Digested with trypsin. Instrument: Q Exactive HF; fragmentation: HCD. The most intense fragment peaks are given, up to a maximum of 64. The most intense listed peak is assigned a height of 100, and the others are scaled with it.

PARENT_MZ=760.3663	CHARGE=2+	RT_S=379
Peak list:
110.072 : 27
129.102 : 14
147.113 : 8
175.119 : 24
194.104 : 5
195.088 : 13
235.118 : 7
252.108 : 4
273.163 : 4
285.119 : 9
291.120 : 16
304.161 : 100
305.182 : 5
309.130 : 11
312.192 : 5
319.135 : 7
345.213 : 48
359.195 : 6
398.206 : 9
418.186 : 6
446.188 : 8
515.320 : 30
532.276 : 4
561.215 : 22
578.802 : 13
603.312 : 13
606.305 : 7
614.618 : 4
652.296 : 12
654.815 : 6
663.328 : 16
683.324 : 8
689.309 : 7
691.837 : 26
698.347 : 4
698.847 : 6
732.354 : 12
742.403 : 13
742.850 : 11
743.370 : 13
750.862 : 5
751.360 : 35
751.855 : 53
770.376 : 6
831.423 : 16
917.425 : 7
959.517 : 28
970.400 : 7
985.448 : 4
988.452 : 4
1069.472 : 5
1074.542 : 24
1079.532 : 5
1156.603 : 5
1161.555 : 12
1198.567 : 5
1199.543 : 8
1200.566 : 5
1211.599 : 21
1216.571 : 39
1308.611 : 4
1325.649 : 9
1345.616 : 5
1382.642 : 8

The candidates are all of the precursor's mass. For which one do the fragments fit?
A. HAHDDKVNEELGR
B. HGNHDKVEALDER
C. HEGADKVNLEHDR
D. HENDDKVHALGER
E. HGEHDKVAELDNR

B
Matched b and y ions: 6 for A, 22 for B, 4 for C, 6 for D and 7 for E.

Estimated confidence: 99%
Ions assigned:
mz,ion
304.161,y2
751.855,prec-NH3++
1216.571,b11
751.360,prec-H2O++
959.517,y8
110.072,immonium H
691.837,y12++
175.119,y1
1074.542,y9
561.215,b5
1211.599,y10
291.120,b3-H2O
831.423,y7
663.328,y11++
603.312,y5
195.088,b2
732.354,y6
309.130,b3
1325.649,y11
1199.543,b11-NH3
446.188,b4
683.324,y12-NH3++
917.425,b8
606.305,y10++
689.309,b6
770.376,b7-H2O
654.815,y11-NH3++
1345.616,b12
1198.567,b11-H2O
532.276,y4
1308.611,y11-NH3
252.108,internal NH
988.452,b9